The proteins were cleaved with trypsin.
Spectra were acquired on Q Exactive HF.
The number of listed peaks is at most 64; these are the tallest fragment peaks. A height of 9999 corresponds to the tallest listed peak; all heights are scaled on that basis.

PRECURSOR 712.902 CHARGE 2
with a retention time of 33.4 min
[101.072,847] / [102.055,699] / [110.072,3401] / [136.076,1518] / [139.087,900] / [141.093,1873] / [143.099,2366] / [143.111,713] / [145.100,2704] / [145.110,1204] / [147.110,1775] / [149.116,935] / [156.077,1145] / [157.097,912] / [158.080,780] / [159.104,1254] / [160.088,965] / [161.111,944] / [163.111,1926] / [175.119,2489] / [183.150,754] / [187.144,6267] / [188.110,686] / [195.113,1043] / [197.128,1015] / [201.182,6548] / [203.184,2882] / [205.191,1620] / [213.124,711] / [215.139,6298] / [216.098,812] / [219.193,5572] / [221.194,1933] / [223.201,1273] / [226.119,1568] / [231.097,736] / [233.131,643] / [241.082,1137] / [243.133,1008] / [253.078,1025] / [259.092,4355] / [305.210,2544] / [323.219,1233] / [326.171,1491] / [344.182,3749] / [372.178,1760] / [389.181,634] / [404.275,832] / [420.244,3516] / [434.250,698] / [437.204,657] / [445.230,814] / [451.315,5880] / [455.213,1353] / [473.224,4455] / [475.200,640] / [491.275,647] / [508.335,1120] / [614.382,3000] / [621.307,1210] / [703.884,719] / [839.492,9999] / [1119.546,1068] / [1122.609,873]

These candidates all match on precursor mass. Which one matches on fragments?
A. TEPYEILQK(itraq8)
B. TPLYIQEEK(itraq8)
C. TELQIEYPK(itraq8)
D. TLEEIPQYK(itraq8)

Answer: D

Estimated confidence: confident, 99%
Fragment ions:
* 101.072 = Imm-Q
* 102.055 = Imm-E
* 136.076 = Imm-Y
* 187.144 = a2
* 197.128 = b2-H2O
* 215.139 = b2
* 326.171 = b3-H2O
* 344.182 = b3
* 372.178 = int(LEE)
* 389.181 = int(PQY)
* 445.230 = a4
* 451.315 = y1
* 455.213 = b4-H2O
* 473.224 = b4
* 614.382 = y2
* 839.492 = y4